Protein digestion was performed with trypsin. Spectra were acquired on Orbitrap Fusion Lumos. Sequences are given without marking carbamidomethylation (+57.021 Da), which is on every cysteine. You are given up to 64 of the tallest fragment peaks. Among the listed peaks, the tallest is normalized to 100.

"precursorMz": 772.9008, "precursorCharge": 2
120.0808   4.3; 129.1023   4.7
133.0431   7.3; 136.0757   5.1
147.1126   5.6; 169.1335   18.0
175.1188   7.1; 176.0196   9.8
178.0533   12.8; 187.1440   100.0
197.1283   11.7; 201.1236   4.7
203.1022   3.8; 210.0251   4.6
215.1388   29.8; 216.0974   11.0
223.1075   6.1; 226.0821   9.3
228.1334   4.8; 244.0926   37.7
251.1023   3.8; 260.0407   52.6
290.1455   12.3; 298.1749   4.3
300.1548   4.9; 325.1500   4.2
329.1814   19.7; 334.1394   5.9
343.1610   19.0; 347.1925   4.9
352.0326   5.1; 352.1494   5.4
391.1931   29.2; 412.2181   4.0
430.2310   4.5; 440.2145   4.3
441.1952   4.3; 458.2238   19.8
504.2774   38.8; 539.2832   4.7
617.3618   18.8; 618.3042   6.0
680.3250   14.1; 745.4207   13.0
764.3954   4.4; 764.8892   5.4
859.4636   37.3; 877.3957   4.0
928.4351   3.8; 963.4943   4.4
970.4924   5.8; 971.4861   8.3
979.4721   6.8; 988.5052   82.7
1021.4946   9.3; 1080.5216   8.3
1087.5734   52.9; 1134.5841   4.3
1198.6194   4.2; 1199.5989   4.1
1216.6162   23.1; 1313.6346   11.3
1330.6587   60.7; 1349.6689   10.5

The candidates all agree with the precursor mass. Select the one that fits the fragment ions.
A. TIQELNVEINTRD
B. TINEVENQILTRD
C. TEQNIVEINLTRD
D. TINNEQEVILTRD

Select B (TINEVENQILTRD). Looking at matched b and y ions, we get 4 for A, 15 for B, 3 for C and 9 for D.

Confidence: very high, 99%
Labelled peaks: 187.1440 [a2], 197.1283 [b2-H2O], 215.1388 [b2], 216.0974 [int NE-CO], 226.0821 [int NE-H2O], 228.1334 [int IN], 244.0926 [int NE], 290.1455 [y2], 325.1500 [int NEV-H2O], 329.1814 [b3], 343.1610 [int NEV], 391.1931 [y3], 430.2310 [y7++], 440.2145 [b4-H2O], 441.1952 [b4-NH3], 458.2238 [b4], 504.2774 [y4], 539.2832 [b5-H2O], 617.3618 [y5], 745.4207 [y6], 859.4636 [y7], 928.4351 [b8], 970.4924 [y8-H2O], 971.4861 [y8-NH3], 988.5052 [y8], 1087.5734 [y9], 1199.5989 [y10-NH3], 1216.6162 [y10], 1313.6346 [y11-NH3], 1330.6587 [y11]